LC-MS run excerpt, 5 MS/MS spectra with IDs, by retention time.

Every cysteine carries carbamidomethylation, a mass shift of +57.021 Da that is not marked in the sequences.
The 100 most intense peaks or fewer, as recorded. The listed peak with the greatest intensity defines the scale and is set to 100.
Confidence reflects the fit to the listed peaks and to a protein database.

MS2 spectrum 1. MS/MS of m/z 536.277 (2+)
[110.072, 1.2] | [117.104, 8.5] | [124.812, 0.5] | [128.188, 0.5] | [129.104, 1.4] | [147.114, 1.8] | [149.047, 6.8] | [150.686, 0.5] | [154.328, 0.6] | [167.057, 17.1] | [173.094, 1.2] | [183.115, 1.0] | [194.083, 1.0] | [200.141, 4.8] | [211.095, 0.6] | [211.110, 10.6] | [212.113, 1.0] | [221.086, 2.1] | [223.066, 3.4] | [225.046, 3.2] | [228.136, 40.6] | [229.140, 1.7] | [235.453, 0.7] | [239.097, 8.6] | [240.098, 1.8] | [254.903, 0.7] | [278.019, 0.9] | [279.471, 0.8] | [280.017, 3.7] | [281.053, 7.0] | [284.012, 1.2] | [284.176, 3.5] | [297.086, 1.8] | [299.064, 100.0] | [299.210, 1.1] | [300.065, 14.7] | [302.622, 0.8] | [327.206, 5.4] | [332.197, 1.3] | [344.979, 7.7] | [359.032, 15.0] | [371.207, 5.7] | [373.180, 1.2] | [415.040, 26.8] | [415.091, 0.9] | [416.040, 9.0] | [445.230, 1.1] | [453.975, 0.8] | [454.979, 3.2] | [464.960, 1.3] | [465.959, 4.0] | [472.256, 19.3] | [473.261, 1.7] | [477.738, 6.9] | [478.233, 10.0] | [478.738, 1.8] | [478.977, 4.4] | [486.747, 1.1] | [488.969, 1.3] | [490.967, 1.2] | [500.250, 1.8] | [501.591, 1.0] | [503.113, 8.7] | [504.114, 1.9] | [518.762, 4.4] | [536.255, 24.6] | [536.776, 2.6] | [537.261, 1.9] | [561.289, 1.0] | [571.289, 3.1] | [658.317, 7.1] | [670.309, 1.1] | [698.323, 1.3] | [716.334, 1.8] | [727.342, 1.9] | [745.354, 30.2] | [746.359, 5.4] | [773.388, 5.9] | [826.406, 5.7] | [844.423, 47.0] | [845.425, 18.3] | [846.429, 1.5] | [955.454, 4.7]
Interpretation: VQVSSAESHK (confidence 99%)
Calculated mass: 1070.5356 Da
Intensity explained: 40%
Bonds covered: 9 of 9
Protein match: Platelet endothelial cell adhesion molecule (PECAM1, P16284)
Matched peaks: 147.114 = y1; 284.176 = y2; 371.207 = y3; 500.250 = y4; 571.289 = y5; 658.317 = y6; 745.354 = y7; 373.180 = y7 2+; 844.423 = y8; 486.747 = y9 2+; 228.136 = b2; 327.206 = b3; 129.104 = y1-H2O; 727.342 = y7-H2O; 826.406 = y8-H2O; 955.454 = y9-NH3; 477.738 = y9-H2O 2+; 478.233 = y9-NH3 2+; 211.110 = b2-NH3; 200.141 = a2; 299.210 = a3; 110.072 = H immonium; 212.113 = b2-NH3 isotope; 229.140 = b2 isotope; 478.738 = y9-NH3 2+ isotope; 746.359 = y7 isotope; 845.425 = y8 isotope; 846.429 = y8 2nd isotope

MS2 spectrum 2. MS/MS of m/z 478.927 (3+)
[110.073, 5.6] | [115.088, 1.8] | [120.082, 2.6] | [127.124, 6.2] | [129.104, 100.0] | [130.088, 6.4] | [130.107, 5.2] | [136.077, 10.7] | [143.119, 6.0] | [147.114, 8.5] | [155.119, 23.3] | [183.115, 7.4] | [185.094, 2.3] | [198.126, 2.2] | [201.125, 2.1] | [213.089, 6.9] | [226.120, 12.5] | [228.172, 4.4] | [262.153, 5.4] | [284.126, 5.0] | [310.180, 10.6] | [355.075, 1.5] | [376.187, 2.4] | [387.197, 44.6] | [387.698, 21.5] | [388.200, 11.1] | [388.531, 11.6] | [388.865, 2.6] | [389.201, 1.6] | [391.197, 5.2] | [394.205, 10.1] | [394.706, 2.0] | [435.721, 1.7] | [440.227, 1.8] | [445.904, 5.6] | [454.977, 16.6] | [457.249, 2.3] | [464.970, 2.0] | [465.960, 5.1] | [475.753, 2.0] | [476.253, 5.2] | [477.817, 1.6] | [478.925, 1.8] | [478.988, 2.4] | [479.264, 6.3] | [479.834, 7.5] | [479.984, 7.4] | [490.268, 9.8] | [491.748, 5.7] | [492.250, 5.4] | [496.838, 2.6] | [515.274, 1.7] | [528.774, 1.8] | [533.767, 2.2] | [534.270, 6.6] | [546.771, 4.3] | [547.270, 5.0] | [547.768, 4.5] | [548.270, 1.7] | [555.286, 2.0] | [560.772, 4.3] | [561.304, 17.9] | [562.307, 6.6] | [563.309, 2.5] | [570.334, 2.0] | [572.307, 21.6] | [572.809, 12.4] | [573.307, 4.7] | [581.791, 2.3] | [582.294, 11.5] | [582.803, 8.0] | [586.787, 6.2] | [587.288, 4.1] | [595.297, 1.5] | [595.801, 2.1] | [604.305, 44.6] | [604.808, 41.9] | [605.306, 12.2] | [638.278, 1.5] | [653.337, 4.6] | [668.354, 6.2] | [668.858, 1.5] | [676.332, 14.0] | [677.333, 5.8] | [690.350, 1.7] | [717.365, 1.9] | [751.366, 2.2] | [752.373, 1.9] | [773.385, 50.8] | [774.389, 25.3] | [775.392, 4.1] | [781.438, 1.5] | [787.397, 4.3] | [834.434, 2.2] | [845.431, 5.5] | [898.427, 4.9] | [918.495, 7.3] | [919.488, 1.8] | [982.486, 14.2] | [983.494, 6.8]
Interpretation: VKPQHQM[Oxidation]LFYK (confidence 99%)
Calculated mass: 1433.7489 Da
Intensity explained: 44%
Bonds covered: 9 of 10
Protein match: Platelet endothelial cell adhesion molecule (PECAM1, P16284)
Matched peaks: 147.114 = y1; 310.180 = y2; 457.249 = y3; 570.334 = y4; 717.365 = y5; 845.431 = y6; 982.486 = y7; 491.748 = y7 2+; 604.305 = y9 2+; 668.354 = y10 2+; 445.904 = y10 3+; 228.172 = b2; 129.104 = y1-H2O; 130.088 = y1-NH3; 440.227 = y3-NH3; 918.495 = y7-CH4SO; 547.270 = y8-NH3 2+; 572.307 = y9-CH4SO 2+; 478.925 = parent 3+; 638.278 = internal-PQHQM[Oxidation]; 751.366 = internal-PQHQM[Oxidation]L; 110.073 = H immonium; 120.082 = F immonium; 136.077 = Y immonium; 130.107 = y1-H2O isotope; 492.250 = y7 2+ isotope; 547.768 = y8-NH3 2+ isotope; 548.270 = y8-NH3 2+ 2nd isotope; 572.809 = y9-CH4SO 2+ isotope; 573.307 = y9-CH4SO 2+ 2nd isotope; 604.808 = y9 2+ isotope; 605.306 = y9 2+ 2nd isotope; 668.858 = y10 2+ isotope; 752.373 = internal-PQHQM[Oxidation]L isotope; 983.494 = y7 isotope

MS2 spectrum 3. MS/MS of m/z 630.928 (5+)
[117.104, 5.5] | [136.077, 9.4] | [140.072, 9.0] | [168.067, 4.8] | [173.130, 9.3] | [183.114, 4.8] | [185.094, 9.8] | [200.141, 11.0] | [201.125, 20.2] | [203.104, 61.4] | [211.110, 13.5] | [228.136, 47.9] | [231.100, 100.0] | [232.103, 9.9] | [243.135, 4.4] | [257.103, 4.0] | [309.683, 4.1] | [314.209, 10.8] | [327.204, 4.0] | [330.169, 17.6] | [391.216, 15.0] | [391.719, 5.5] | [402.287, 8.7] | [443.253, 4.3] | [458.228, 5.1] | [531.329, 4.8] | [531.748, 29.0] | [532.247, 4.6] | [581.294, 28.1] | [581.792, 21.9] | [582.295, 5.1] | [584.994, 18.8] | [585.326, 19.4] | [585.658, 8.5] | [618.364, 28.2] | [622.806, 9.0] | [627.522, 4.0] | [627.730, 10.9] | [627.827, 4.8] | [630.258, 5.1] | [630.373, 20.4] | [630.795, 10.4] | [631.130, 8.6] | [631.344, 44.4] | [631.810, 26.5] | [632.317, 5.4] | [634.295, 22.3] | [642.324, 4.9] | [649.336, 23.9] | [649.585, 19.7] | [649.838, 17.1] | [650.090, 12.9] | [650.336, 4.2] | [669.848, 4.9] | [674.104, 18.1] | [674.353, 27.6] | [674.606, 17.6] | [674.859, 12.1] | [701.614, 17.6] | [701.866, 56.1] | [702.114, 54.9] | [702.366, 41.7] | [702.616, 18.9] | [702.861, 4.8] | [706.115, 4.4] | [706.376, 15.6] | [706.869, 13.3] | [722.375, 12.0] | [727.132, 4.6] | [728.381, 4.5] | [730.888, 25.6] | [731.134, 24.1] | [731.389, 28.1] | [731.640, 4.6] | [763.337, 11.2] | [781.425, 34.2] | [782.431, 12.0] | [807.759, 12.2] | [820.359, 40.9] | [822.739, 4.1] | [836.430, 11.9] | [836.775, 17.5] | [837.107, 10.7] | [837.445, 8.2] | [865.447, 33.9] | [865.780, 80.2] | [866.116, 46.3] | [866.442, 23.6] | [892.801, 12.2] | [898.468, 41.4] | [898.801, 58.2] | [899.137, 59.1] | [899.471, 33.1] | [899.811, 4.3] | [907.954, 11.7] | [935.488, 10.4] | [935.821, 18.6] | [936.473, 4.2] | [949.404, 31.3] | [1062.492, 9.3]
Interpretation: TEVQVSSAESHKDLGKKDTETVYSEVRK (confidence 90%)
Calculated mass: 3149.5841 Da
Intensity explained: 39%
Bonds covered: 11 of 27
Protein match: Platelet endothelial cell adhesion molecule (PECAM1, P16284)
Matched peaks: 402.287 = y3; 531.329 = y4; 618.364 = y5; 309.683 = y5 2+; 781.425 = y6; 391.216 = y6 2+; 584.994 = y15 3+; 836.430 = y22 3+; 865.447 = y23 3+; 898.468 = y24 3+; 231.100 = b2; 330.169 = b3; 458.228 = b4; 642.324 = b12 2+; 203.104 = a2; 627.522 = parent-NH3 5+; 327.204 = internal-VQV; 136.077 = Y immonium; 232.103 = b2 isotope; 391.719 = y6 2+ isotope; 585.326 = y15 3+ isotope; 585.658 = y15 3+ 2nd isotope; 782.431 = y6 isotope; 865.780 = y23 3+ isotope; 866.116 = y23 3+ 2nd isotope; 898.801 = y24 3+ isotope; 899.137 = y24 3+ 2nd isotope; 899.471 = y24 3+ 3rd isotope

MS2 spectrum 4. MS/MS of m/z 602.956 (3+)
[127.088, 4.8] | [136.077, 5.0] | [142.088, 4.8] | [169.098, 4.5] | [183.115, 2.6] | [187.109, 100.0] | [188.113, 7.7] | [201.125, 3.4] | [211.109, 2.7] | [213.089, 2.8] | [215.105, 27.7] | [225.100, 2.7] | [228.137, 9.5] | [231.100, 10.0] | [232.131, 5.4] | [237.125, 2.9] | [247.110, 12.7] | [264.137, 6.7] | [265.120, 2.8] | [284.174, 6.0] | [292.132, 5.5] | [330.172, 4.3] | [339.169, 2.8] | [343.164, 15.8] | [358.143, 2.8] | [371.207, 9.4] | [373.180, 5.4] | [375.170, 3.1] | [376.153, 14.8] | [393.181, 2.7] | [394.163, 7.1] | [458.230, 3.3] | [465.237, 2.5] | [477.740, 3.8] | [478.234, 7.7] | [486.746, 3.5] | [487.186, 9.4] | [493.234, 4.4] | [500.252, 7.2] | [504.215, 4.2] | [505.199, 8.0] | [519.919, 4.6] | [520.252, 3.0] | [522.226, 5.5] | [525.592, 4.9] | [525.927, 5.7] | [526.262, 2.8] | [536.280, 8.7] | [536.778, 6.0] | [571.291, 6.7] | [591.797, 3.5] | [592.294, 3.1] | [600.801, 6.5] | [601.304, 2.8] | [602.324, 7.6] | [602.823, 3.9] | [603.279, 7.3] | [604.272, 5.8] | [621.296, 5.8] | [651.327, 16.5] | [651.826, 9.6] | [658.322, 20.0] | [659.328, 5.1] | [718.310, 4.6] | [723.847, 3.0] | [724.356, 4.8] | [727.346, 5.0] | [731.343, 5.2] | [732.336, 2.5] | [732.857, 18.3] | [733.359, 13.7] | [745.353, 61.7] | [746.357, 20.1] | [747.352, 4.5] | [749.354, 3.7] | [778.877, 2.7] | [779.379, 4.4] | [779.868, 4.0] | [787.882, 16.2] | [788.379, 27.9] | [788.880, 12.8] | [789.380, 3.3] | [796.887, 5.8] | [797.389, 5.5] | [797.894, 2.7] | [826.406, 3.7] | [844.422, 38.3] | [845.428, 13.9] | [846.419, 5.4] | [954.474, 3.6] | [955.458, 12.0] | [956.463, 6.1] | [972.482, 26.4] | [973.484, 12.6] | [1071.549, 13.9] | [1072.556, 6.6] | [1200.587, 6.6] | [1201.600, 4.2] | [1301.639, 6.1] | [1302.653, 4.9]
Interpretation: DVQYTEVQVSSAESHK (confidence 99%)
Calculated mass: 1805.8432 Da
Intensity explained: 84%
Bonds covered: 14 of 15
Protein match: Platelet endothelial cell adhesion molecule (PECAM1, P16284)
Matched peaks: 284.174 = y2; 371.207 = y3; 500.252 = y4; 571.291 = y5; 658.322 = y6; 745.353 = y7; 373.180 = y7 2+; 844.422 = y8; 972.482 = y9; 486.746 = y9 2+; 1071.549 = y10; 536.280 = y10 2+; 1200.587 = y11; 600.801 = y11 2+; 1301.639 = y12; 651.327 = y12 2+; 732.857 = y13 2+; 796.887 = y14 2+; 846.419 = y15 2+; 215.105 = b2; 343.164 = b3; 727.346 = y7-H2O; 826.406 = y8-H2O; 954.474 = y9-H2O; 955.458 = y9-NH3; 477.740 = y9-H2O 2+; 478.234 = y9-NH3 2+; 591.797 = y11-H2O 2+; 723.847 = y13-H2O 2+; 787.882 = y14-H2O 2+; 788.379 = y14-NH3 2+; 718.310 = b6-H2O; 187.109 = a2; 213.089 = internal-TE-H2O; 225.100 = internal-SH; 228.137 = internal-VQ; 231.100 = internal-TE; 237.125 = internal-YT-CO; 247.110 = internal-YT-H2O; 264.137 = internal-QY-CO; 265.120 = internal-YT; 292.132 = internal-QY; 375.170 = internal-QYT-H2O; 376.153 = internal-YTE-H2O; 393.181 = internal-QYT; 394.163 = internal-YTE; 458.230 = internal-TEVQ; 493.234 = internal-YTEV; 522.226 = internal-QYTE; 136.077 = Y immonium; 188.113 = a2 isotope; 536.778 = y10 2+ isotope; 592.294 = y11-H2O 2+ isotope; 601.304 = y11 2+ isotope; 651.826 = y12 2+ isotope; 659.328 = y6 isotope; 733.359 = y13 2+ isotope; 746.357 = y7 isotope; 788.880 = y14-NH3 2+ isotope; 789.380 = y14-NH3 2+ 2nd isotope; 797.389 = y14 2+ isotope; 797.894 = y14 2+ 2nd isotope; 845.428 = y8 isotope; 956.463 = y9-NH3 isotope; 973.484 = y9 isotope; 1072.556 = y10 isotope; 1201.600 = y11 isotope; 1302.653 = y12 isotope

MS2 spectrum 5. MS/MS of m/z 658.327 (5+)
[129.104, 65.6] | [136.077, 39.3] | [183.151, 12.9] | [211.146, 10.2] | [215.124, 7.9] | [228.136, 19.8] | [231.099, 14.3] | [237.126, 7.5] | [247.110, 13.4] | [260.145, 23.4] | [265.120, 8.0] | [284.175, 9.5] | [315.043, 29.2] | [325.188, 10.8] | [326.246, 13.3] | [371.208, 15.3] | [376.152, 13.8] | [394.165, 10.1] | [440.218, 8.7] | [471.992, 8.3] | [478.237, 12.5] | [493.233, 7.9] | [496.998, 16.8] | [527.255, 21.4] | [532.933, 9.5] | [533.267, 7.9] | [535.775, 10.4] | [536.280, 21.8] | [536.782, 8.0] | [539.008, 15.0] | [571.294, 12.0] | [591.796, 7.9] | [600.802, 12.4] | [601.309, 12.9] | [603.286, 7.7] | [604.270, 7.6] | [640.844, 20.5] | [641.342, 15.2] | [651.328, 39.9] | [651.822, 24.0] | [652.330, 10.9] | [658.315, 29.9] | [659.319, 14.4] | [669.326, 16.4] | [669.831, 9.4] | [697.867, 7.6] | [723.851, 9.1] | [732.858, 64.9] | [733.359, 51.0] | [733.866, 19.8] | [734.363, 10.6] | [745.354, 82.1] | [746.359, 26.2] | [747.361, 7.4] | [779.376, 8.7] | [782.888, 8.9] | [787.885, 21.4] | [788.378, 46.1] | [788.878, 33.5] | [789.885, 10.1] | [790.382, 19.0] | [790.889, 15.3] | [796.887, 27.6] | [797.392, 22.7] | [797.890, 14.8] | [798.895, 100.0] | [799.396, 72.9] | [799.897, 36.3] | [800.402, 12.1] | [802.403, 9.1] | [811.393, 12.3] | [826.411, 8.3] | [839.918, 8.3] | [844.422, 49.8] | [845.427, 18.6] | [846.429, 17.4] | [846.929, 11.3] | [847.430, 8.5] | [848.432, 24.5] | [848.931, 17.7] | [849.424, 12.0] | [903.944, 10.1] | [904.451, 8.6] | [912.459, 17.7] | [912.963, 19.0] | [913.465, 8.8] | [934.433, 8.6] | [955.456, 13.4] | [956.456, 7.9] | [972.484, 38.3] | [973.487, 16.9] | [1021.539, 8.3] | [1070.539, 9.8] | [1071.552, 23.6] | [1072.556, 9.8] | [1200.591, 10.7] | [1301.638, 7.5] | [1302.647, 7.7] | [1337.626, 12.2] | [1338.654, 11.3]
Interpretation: MKPINDNKEPLNSDVQYTEVQVSSAESHK (confidence 99%)
Calculated mass: 3286.5776 Da
Intensity explained: 83%
Bonds covered: 17 of 28
Protein match: Platelet endothelial cell adhesion molecule (PECAM1, P16284)
Matched peaks: 284.175 = y2; 371.208 = y3; 571.294 = y5; 745.354 = y7; 844.422 = y8; 972.484 = y9; 1071.552 = y10; 536.280 = y10 2+; 1200.591 = y11; 600.802 = y11 2+; 1301.638 = y12; 651.328 = y12 2+; 732.858 = y13 2+; 796.887 = y14 2+; 903.944 = y16 2+; 260.145 = b2; 1070.539 = b9; 535.775 = b9 2+; 640.844 = b11 2+; 697.867 = b12 2+; 798.895 = b14 2+; 532.933 = b14 3+; 848.432 = b15 2+; 912.459 = b16 2+; 129.104 = y1-H2O; 826.411 = y8-H2O; 955.456 = y9-NH3; 478.237 = y9-NH3 2+; 591.796 = y11-H2O 2+; 723.851 = y13-H2O 2+; 787.885 = y14-H2O 2+; 788.378 = y14-NH3 2+; 527.255 = b9-NH3 2+; 790.382 = b14-NH3 2+; 839.918 = b15-NH3 2+; 183.151 = internal-PI-CO; 211.146 = internal-PI; 228.136 = internal-IN; 231.099 = internal-TE; 237.126 = internal-YT-CO; 247.110 = internal-YT-H2O; 265.120 = internal-YT; 325.188 = internal-PIN; 376.152 = internal-YTE-H2O; 394.165 = internal-YTE; 440.218 = internal-PIND; 493.233 = internal-YTEV; 136.077 = Y immonium; 533.267 = b14 3+ isotope; 536.782 = y10 2+ isotope; 601.309 = y11 2+ isotope; 641.342 = b11 2+ isotope; 733.359 = y13 2+ isotope; 733.866 = y13 2+ 2nd isotope; 734.363 = y13 2+ 3rd isotope; 746.359 = y7 isotope; 747.361 = y7 2nd isotope; 788.878 = y14-NH3 2+ isotope; 790.889 = b14-NH3 2+ isotope; 797.392 = y14 2+ isotope; 797.890 = y14 2+ 2nd isotope; 799.396 = b14 2+ isotope; 799.897 = b14 2+ 2nd isotope; 800.402 = b14 2+ 3rd isotope; 845.427 = y8 isotope; 846.429 = y8 2nd isotope; 847.430 = y8 3rd isotope; 848.931 = b15 2+ isotope; 904.451 = y16 2+ isotope; 912.963 = b16 2+ isotope; 913.465 = b16 2+ 2nd isotope; 956.456 = y9-NH3 isotope; 973.487 = y9 isotope; 1072.556 = y10 isotope; 1302.647 = y12 isotope

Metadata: Sample origin: Homo sapiens. Precursor fragmentation: HCD.